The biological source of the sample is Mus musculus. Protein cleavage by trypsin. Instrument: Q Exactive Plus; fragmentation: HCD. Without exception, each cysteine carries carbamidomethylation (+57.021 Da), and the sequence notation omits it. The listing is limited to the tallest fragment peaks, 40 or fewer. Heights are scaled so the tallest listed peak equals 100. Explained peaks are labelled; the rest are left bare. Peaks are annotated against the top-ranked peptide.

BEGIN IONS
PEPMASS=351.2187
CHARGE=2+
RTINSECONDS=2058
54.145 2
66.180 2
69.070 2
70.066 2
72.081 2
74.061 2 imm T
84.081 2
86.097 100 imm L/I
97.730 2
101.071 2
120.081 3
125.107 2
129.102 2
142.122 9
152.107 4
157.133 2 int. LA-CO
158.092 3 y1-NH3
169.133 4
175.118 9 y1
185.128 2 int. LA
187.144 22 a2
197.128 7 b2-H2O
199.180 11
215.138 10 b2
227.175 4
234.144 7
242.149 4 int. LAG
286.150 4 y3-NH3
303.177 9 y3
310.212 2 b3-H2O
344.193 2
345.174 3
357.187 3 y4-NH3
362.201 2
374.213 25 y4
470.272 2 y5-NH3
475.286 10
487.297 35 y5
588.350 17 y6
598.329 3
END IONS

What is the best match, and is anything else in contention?
- LTLAGAR | 0.99

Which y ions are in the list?
y1, y3, y4, y5 and y6.

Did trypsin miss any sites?
No.

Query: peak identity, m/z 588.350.
m/z 588.350: y6, the last 6 residues (TLAGAR), charge 1+.